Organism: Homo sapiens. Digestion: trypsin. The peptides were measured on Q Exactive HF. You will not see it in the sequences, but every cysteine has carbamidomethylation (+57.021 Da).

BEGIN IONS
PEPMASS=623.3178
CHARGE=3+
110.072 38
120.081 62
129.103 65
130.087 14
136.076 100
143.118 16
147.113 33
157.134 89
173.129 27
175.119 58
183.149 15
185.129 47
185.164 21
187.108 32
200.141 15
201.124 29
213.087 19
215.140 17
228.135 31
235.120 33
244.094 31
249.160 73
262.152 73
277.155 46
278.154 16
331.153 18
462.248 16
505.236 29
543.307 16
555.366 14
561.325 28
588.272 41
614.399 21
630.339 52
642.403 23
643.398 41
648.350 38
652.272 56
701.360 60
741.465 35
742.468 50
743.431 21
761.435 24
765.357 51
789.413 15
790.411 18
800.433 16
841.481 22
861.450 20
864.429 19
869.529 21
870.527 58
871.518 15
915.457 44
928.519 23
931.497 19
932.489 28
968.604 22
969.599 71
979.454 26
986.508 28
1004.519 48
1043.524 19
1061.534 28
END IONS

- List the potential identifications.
  * HPNIVSLQDVLM(+15.99)QDSR | confident

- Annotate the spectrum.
  110.072 → imm(H)
175.119 → y1
235.120 → b2
262.152 → y2
331.153 → b3-H2O
462.248 → b4
505.236 → y4
543.307 → b5-H2O
588.272 → y5-CH4SO
630.339 → b6-H2O
648.350 → b6
652.272 → y5
701.360 → y6-CH4SO
743.431 → b7-H2O
761.435 → b7
765.357 → y6
800.433 → y7-CH4SO
864.429 → y7
915.457 → y8-CH4SO
979.454 → y8
986.508 → b9-H2O
1004.519 → b9

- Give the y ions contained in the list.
  y1, y2, y4, y5, y6, y7 and y8.

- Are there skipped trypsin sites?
  There are none.